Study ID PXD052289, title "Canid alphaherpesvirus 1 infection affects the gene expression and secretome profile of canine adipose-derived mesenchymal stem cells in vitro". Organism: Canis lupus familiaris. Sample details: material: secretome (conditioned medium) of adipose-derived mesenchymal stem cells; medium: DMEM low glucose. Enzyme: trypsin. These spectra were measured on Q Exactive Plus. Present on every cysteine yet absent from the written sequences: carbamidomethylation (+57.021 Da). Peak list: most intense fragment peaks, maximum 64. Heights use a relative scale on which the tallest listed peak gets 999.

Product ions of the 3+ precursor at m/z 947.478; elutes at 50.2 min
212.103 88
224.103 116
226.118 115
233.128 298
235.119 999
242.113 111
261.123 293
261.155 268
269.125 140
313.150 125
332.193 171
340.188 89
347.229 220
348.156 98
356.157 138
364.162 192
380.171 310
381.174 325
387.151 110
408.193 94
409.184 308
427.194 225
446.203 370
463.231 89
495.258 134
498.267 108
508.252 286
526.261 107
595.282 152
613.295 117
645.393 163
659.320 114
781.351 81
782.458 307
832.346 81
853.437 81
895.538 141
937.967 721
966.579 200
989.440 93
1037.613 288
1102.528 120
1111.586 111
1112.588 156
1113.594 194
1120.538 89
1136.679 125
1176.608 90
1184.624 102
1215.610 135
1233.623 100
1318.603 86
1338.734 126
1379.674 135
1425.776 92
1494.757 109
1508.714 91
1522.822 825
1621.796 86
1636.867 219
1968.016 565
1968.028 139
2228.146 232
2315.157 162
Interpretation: GGPGSAVSPYPSFNPSSDVAALHNAITVK
Match confidence: 0.99
Mods: none
Calculated mass: 2839.4141 Da
Share of listed intensity explained: 55%
Cleavages seen: 18 of 28
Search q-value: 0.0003
Fragment annotation: 212.10 (b3), 224.10 (internal PGS-H2O), 233.13 (internal PY-CO), 242.11 (internal PGS), 261.12 (internal PY), 269.13 (b4), 313.15 (internal PGSA), 347.23 (y3), 348.16 (internal SPY), 356.16 (b5), 387.15 (internal PSSD), 409.18 (b6-H2O), 427.19 (b6), 446.20 (internal PSFN), 498.27 (a7), 508.25 (b7-H2O), 526.26 (b7), 595.28 (b8-H2O), 613.30 (b8), 645.39 (y6), 782.46 (y7), 895.54 (y8), 966.58 (y9), 1037.61 (y10), 1136.68 (y11), 1318.60 (b14), 1338.73 (y13), 1425.78 (y14), 1522.82 (y15), 1636.87 (y16), 1968.02 (y19), 2228.15 (y21), 2315.16 (y22)